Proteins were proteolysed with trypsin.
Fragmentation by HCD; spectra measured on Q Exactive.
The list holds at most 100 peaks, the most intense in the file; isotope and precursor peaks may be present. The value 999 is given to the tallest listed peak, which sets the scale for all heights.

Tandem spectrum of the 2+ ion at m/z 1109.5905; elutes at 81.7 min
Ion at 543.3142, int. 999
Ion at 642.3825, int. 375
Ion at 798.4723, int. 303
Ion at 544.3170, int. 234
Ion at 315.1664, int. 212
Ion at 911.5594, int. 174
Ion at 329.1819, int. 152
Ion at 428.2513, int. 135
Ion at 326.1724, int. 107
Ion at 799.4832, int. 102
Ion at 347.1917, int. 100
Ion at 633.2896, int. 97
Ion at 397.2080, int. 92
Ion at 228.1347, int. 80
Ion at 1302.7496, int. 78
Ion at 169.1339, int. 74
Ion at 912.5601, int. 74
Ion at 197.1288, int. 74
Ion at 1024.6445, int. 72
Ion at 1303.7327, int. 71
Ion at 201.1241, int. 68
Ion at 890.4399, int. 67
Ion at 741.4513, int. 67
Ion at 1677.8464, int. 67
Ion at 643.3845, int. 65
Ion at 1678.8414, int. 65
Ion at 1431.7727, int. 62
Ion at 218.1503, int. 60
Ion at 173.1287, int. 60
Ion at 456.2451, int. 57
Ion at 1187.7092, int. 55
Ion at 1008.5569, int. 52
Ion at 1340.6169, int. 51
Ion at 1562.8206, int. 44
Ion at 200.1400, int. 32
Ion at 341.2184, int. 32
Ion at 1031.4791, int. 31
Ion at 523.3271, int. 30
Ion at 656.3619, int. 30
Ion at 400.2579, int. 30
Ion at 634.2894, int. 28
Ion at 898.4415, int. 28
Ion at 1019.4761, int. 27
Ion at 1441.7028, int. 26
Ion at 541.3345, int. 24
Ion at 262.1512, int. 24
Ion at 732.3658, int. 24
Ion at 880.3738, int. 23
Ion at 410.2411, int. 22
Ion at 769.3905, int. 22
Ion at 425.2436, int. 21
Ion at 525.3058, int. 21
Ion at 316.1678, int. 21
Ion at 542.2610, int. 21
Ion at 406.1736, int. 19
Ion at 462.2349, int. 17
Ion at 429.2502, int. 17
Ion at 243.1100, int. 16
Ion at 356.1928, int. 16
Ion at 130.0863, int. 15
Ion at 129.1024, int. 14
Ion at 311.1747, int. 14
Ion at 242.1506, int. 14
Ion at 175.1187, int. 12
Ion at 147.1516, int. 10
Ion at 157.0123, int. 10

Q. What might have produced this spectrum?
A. TVNLLDMEDYLLGVVPVEAK
P(correct): 99%
Lower-ranked matches: none found

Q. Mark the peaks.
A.
y1-H2O 129.10
y1-NH3 130.09
internal VP-CO 169.13
a2 173.13
internal VP 197.13
y2-H2O 200.14
b2 201.12
y2 218.15
internal NL 228.13
b3 315.17
b3 M+1 316.17
internal PVE 326.17
y3-H2O 329.18
internal NLL 341.22
y3 347.19
internal PVEA 397.21
a4 400.26
b4-H2O 410.24
internal VPVE 425.24
b4 428.25
internal NLLD 456.25
b5-H2O 523.33
y5-H2O 525.31
b5 541.33
y5 543.31
y5 M+1 544.32
y6 642.38
y6 M+1 643.38
b6 656.36
y7 741.45
b7-H2O 769.39
y8 798.47
b8-H2O 898.44
y9 911.56
y9 M+1 912.56
y10 1024.64
b9 1031.48
y11 1187.71
y13 1431.77
y14 1562.82
y15 1677.85
y15 M+1 1678.84

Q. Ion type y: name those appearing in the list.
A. y2, y3, y5, y6, y7, y8, y9, y10, y11, y13, y14 and y15.

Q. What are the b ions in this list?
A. b2, b3, b4, b5, b6 and b9.